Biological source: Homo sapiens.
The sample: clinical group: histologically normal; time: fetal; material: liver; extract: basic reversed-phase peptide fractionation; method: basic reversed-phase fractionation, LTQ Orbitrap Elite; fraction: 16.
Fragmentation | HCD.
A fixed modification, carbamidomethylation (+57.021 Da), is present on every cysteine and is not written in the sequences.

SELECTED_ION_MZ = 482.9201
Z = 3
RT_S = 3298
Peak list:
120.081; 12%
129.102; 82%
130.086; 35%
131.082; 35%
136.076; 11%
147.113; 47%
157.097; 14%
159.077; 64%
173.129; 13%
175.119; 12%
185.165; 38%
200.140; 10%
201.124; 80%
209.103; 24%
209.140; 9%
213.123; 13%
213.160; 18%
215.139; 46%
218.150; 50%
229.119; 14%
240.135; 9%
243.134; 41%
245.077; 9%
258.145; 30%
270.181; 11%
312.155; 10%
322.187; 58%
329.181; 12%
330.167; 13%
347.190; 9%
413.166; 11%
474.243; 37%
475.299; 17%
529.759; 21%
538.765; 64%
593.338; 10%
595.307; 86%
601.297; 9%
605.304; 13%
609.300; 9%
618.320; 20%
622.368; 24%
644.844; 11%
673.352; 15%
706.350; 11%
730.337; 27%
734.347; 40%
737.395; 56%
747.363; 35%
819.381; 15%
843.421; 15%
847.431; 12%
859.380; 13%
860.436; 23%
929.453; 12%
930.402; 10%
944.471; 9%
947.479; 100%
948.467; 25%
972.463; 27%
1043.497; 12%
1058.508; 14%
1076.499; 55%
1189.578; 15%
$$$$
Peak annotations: 147.11 -> y1 +K, 218.15 -> y2 +A, 347.19 -> y3 +E, 618.32 -> y5 +RD, 747.36 -> y6 +E, 947.48 -> y8 +SI, 474.24 -> y8++, 538.77 -> y9++ +E, 595.31 -> y10++ +L, 644.84 -> y11++ +V, 673.35 -> y12++ +G, 159.08 -> b2 +TG, 258.15 -> b3 +V, 129.10 -> y1-H2O, 130.09 -> y1-NH3, 200.14 -> y2-H2O, 201.12 -> y2-NH3, 329.18 -> y3-H2O, 330.17 -> y3-NH3, 601.30 -> y5-NH3, 730.34 -> y6-NH3, 843.42 -> y7-NH3, 1058.51 -> y9-H2O, 529.76 -> y9-H2O++, 240.14 -> b3-H2O, 131.08 -> a2, 157.10 -> int(GV), 185.17 -> int(VL-CO), 213.16 -> int(VL), 215.14 -> int(LE-CO), 243.13 -> int(LE), 245.08 -> int(DE), 270.18 -> int(GVL)
Leading candidate: TGVLESIERDEAK
Confidence: 0.99
Modified residues: none
Theoretical neutral mass: 1445.7362 Da
Matched intensity: 65%
Bond coverage: 10 of 12
Protein's organism: Homo sapiens